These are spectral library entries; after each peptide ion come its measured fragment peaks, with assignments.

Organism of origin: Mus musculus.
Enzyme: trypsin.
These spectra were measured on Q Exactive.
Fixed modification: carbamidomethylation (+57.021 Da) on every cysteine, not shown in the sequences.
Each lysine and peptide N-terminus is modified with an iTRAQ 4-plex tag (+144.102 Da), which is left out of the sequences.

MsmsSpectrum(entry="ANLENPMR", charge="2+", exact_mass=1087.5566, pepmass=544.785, mz_array=[102.0550,110.0710,112.0870,136.0760,145.1080,158.0920,163.1190,175.1190,183.1490,187.0540,188.1510,198.0870,215.0490,216.1460,221.1030,228.1830,246.1560,249.0980,267.1090,288.2030,291.2150,329.0910,330.0940,330.1890,335.1500,348.2370,362.2520,363.0980,380.1240,385.1390,386.1860,403.2110,412.1280,413.1320,414.1270,415.2790,418.2050,427.1930,431.1440,432.1670,432.2200,443.2740,444.2200,446.6590,467.6640,473.2850,483.1550,492.1640,500.2330,513.1690,513.6690,514.1740,517.2550,522.1790,531.2900,572.3170,595.3310,646.2990,686.3600,759.3830,873.4250,943.4810,944.4630,992.5070], intensity_array=[8,55,9,12,42,23,26,100,20,9,12,12,13,16,9,7,10,8,8,11,59,8,9,18,10,9,8,12,24,7,30,15,16,43,7,12,16,13,12,9,7,16,12,7,7,9,10,32,11,8,9,11,26,14,14,18,8,14,28,14,29,25,82,13], ann=["immonium E","","immonium R-NH3","","tag ion","y1-NH3","","y1","","","a1","","","b1","","","","","","","","","","b2","","","","","","","y3-NH3","y3","","","","a3","","","","","","b3","","","","","","","y4-NH3","","","","y4","","","b4","","y5","b5","y6","y7","","",""])
ID confidence: 99%

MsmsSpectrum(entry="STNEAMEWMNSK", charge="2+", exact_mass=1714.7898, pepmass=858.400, mz_array=[101.0710,110.0710,120.0810,133.0430,136.0760,138.0550,145.1080,145.1140,159.0920,163.1180,175.1190,197.1280,198.1060,204.1460,212.1020,216.0980,228.1820,232.1410,235.1180,244.0920,244.1770,246.1920,261.0900,291.2150,315.1300,333.1880,360.2350,378.2470,388.2680,401.2870,403.2040,404.2990,419.2370,444.2440,447.1690,447.2310,448.2150,458.2730,475.2630,489.2420,492.2890,499.3000,503.2590,518.3060,538.2790,548.2790,571.3570,576.2750,594.2650,606.3060,623.3300,647.3120,651.2880,651.3610,656.3470,725.3710,750.3540,778.3520,792.3860,809.4110,907.3930,938.4560,1069.4950,1140.5270], intensity_array=[8,22,16,9,25,12,63,9,27,22,44,7,8,21,7,8,20,35,7,13,13,8,9,100,7,10,8,88,9,17,11,10,14,9,9,42,11,19,18,12,74,21,8,18,16,24,13,83,9,10,57,76,7,9,8,10,9,26,8,49,31,20,14,11], ann=["","","","","","","tag ion","","immonium W","","","","","a1","","int. TN","","b1","","int. NE","","","int. ME","y1","int. NEA","b2","y2-H2O","y2","","","","","a3","","int. MEW","b3","","","y3-NH3","","y3","","","","","a4","","b4","","y4-NH3","y4","b5","","","","","a6","b6","y5-NH3","y5","b7","y6","y7","y8"])
ID confidence: 99%

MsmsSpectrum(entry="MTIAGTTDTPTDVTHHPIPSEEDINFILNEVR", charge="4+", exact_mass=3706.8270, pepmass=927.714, mz_array=[110.0710,120.0810,145.1080,175.1190,217.0820,230.1980,235.1190,258.1930,274.1870,276.1500,291.2140,296.1240,305.1400,314.1340,330.1930,371.2770,377.1970,392.7110,443.1770,446.2560,460.2520,462.2870,470.3460,472.2720,490.2810,503.2940,516.3160,517.2730,535.2300,558.2040,561.3180,575.2780,604.3440,618.3410,630.3570,636.3110,650.2570,651.2600,701.3780,719.3870,730.8750,743.4410,760.3750,777.3370,785.3280,786.3290,788.3680,790.4110,802.4570,813.3220,814.3240,890.5100,899.4150,935.4630,1004.5520,1025.4900,1036.5090,1077.5840,1117.6379,1271.5580,1279.6429,1384.6410,1596.7290,1709.8230], intensity_array=[17,16,35,31,9,10,7,17,24,9,12,9,11,12,7,13,23,7,9,10,12,13,19,7,33,8,7,15,8,26,31,14,7,16,39,8,53,100,12,10,8,34,7,12,10,28,10,8,7,14,70,28,8,21,33,13,8,14,9,8,10,8,14,7], ann=["immonium H","immonium F","tag ion","y1","","","","","y2","b1","","int. DTP-H2O","","int. DTP","","","b2","","int. PSEE","","","a3","","b3-H2O","b3","","","y4","","int. PSEED","b4","","","b5","y5","","","","b6-H2O","b6","","y6","","","","","","","","","","y7","","b8","y8","","b9","","y9","","","","",""])
ID confidence: 99%